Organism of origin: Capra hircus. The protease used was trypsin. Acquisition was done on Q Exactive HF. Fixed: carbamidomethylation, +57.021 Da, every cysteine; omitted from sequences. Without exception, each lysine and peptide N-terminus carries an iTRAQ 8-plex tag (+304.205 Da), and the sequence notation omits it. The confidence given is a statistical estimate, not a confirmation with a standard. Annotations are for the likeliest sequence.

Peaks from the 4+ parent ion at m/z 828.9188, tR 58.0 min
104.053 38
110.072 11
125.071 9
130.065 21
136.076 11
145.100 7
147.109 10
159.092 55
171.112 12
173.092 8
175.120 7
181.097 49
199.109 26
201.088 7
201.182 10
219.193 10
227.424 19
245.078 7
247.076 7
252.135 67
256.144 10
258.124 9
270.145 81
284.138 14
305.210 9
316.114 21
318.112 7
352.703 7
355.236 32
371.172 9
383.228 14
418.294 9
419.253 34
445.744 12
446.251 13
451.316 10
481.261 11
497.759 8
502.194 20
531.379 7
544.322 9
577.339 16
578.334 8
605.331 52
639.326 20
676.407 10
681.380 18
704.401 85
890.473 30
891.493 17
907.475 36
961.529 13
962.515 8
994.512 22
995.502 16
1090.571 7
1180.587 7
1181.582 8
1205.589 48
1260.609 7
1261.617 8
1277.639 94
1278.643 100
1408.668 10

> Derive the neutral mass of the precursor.
3311.646 Da, the result of (m/z minus 1.00728) times 4.

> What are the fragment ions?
{"y1 +R": 175.120, "y4 +QIQ": 544.322, "y5 +H": 681.380, "y7 +PE": 907.475, "y8 +S": 994.512, "y8^2": 497.759, "y9 +W": 1180.587, "y10 +P": 1277.639, "y10^2": 639.326, "b1 +N": 419.253, "b2 +W": 605.331, "b3 +V": 704.401, "b4 +W": 890.473, "b5 +A": 961.529, "b6 +E": 1090.571, "b7 +D": 1205.589, "y10-17": 1260.609, "a2": 577.339, "a3": 676.407, "internal PT-28": 171.112, "internal TA": 173.092, "internal PT-18": 181.097, "internal PT": 199.109, "internal AE": 201.088, "internal ED": 245.078, "internal DM": 247.076, "internal PTA-18": 252.135, "internal PW-28": 256.144, "internal WA": 258.124, "internal PTA": 270.145, "internal PW": 284.138, "internal AED": 316.114, "internal DMA": 318.112, "internal PWS": 371.172, "internal PTAI": 383.228, "internal WAED": 502.194, "imm. M": 104.053, "imm. H": 110.072, "imm. W": 159.092, "y9 isotope": 1181.582, "y10-17 isotope": 1261.617, "y10 isotope": 1278.643}

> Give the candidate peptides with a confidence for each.
  NWVWAEDMAFVPTAIPWSPEHQIQR | 99%

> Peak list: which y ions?
y1, y4, y5, y7, y8, y9 and y10.